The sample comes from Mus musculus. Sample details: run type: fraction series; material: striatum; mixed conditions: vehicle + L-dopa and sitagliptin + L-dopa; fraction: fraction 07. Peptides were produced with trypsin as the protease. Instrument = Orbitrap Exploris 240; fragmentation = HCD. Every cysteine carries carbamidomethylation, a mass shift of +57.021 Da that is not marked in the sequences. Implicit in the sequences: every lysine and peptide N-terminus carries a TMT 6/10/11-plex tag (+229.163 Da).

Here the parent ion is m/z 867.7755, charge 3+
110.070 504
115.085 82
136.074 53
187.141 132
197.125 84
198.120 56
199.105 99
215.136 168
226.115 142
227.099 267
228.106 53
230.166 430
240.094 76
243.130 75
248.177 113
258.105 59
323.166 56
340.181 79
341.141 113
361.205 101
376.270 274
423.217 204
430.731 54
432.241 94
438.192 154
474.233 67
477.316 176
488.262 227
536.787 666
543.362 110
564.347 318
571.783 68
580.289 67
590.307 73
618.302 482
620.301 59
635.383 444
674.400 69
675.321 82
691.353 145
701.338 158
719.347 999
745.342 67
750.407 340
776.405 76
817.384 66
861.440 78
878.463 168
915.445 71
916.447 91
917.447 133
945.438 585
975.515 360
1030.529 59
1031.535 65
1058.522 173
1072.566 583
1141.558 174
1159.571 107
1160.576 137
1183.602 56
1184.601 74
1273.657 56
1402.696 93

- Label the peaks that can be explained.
  376.270: y1 +K; 477.316: y2 +T; 564.347: y3 +S; 635.383: y4 +A; 750.407: y5 +D; 878.463: y6 +Q; 975.515: y7 +P; 488.262: y7^2+; 1072.566: y8 +P; 536.787: y8^2+; 361.205: b1 +M; 432.241: b2 +A; 618.302: b4 +GE; 719.347: b5 +T; 945.438: b7 +PE; 1058.522: b8 +L; 1159.571: b9 +T; 861.440: y6-NH3; 430.731: y6-H2O^2+; 1183.602: y9-NH3; 701.338: b5-H2O; 1141.558: b9-H2O; 590.307: a4; 691.353: a5; 917.447: a7; 1030.529: a8; 187.141: int LT-CO; 197.125: int LT-H2O; 198.120: int QP-CO; 199.105: int TP; 215.136: int LT; 226.115: int QP; 227.099: int PE; 240.094: int EQ-H2O; 243.130: int EL; 258.105: int EQ; 323.166: int QPP; 340.181: int PEL; 341.141: int PQD; 438.192: int PPQD; 230.166: intact tag; 1031.535: a8 M+1; 1160.576: b9 M+1; 1184.601: y9-NH3 M+1

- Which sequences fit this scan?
  MAGETPELTLEQPPQDASTK, probability 98%

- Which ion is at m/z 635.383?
  The ion at m/z 635.383 is y4, corresponding to the last 4 residues (ASTK), charge 1+.

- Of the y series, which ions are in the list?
  y1, y2, y3, y4, y5, y6, y7 and y8.

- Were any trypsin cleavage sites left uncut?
  Zero missed sites.